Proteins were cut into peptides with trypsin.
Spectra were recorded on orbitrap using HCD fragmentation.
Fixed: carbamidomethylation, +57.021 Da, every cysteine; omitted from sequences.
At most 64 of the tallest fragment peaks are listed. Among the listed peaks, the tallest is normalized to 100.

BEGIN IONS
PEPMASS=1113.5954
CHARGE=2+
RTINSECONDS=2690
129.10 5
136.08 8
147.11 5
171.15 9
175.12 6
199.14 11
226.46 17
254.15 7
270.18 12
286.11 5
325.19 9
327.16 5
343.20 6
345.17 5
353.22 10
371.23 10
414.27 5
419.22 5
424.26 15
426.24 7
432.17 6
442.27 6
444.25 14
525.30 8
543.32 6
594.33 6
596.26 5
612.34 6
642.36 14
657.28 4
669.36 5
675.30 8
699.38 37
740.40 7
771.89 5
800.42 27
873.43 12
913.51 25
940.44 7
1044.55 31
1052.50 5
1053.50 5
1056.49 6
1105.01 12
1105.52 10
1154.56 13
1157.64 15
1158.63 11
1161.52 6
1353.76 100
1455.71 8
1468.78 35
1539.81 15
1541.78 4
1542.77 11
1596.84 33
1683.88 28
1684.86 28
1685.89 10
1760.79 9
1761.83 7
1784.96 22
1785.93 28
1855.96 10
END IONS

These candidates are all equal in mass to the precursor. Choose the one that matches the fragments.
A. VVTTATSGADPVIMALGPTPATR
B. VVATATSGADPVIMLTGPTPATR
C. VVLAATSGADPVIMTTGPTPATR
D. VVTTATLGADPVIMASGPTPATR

B
Match counts for b and y ions: 5 for A, 19 for B, 6 for C and 5 for D.

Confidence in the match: 99%
Fragment annotation: 171.15 is a2, 175.12 is y1, 199.14 is b2, 270.18 is b3, 345.17 is int(ATAT), 353.22 is b4-18, 371.23 is b4, 424.26 is b5-18, 444.25 is y4, 525.30 is b6-18, 543.32 is b6, 612.34 is b7-18, 642.36 is y6, 669.36 is b8-18, 699.38 is y7, 740.40 is b9-18, 800.42 is y8, 873.43 is b10, 913.51 is y9, 1044.55 is y10, 1157.64 is y11, 1353.76 is y13, 1468.78 is y14, 1539.81 is y15, 1596.84 is y16, 1683.88 is y17, 1855.96 is y19